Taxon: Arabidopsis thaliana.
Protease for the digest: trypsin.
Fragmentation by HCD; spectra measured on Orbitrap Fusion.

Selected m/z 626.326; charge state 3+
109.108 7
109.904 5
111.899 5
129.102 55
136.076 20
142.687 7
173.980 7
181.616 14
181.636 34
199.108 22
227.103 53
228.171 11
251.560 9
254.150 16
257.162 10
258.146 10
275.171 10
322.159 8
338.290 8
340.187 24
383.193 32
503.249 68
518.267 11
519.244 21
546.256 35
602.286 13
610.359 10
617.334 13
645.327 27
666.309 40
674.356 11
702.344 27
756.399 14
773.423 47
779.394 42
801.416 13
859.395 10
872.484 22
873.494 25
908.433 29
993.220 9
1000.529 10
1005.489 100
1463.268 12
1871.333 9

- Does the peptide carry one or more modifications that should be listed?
  None.

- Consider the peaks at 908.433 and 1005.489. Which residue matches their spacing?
  That is a gap of 97.056, so it matches proline (P) (residue mass 97.053).

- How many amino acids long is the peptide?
  Residue count: 16.

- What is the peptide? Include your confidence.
  VKPGVEYVPELFDEQK, probability 99%

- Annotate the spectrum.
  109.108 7 unassigned
109.904 5 unassigned
111.899 5 unassigned
129.102 55 y(1)-H2O
136.076 20 immonium Y
142.687 7 unassigned
173.980 7 unassigned
181.616 14 unassigned
181.636 34 unassigned
199.108 22 int. PE-CO
227.103 53 int. PE
228.171 11 b(2)
251.560 9 unassigned
254.150 16 int. PGV
257.162 10 y(2)-H2O
258.146 10 y(2)-NH3
275.171 10 y(2)
322.159 8 unassigned
338.290 8 unassigned
340.187 24 int. PEL
383.193 32 int. PGVE
503.249 68 y(8)^2+
518.267 11 unassigned
519.244 21 y(4)
546.256 35 int. PGVEY
602.286 13 int. PELFD
610.359 10 b(6)
617.334 13 unassigned
645.327 27 int. PGVEYV
666.309 40 y(5)
674.356 11 unassigned
702.344 27 unassigned
756.399 14 b(7)-NH3
773.423 47 b(7)
779.394 42 y(6)
801.416 13 unassigned
859.395 10 unassigned
872.484 22 b(8)
873.494 25 b(8) iso1
908.433 29 y(7)
993.220 9 unassigned
1000.529 10 unassigned
1005.489 100 y(8)
1463.268 12 unassigned
1871.333 9 unassigned

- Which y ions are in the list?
  y2, y4, y5, y6, y7 and y8.

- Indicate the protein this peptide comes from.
  Vesicle-associated protein 4-1 (PVA41, Q1ECE0), residues 170 to 185; number of other genes with the same peptide: 1.